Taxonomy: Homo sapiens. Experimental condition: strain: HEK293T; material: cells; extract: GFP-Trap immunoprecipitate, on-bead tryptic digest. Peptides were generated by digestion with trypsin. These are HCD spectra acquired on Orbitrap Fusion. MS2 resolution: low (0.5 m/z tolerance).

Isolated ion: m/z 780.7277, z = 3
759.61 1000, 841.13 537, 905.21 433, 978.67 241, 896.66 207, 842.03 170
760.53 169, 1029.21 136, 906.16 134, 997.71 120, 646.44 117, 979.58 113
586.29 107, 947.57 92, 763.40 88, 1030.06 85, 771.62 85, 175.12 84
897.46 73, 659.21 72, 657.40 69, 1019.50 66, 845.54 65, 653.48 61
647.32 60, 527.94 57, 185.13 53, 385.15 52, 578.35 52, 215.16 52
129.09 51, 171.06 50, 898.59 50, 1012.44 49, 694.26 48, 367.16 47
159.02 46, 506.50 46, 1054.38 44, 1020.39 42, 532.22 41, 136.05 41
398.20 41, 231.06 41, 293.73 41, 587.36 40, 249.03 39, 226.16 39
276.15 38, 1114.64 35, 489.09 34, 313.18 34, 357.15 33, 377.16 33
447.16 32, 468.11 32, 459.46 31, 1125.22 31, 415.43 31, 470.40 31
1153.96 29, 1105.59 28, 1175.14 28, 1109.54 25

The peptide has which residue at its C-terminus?
Arginine [R].

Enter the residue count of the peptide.
Number of residues: 20.

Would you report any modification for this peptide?
Affirmative: oxidation on M5.

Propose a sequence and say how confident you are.
LGLTM(+15.99)QYPEGYLEALANRER
Probability: 99%
Also possible: none

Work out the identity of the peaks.
mz,ion
136.05,immonium Y
171.06,b(2)
175.12,y(1)
367.16,b(4)-H2O
385.15,b(4)
532.22,b(5)
646.44,y(11)^2+
759.61,y(13)^2+
841.13,y(14)^2+
905.21,y(15)^2+
978.67,y(16)^2+
1029.21,y(17)^2+

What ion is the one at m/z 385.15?
The ion observed at m/z 385.15 is b(4). It represents the first 4 residues (LGLT), charge 1+.

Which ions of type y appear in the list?
y1, y11, y13, y14, y15, y16 and y17.

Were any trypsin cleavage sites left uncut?
No cut occurred after R18, so the count is 1.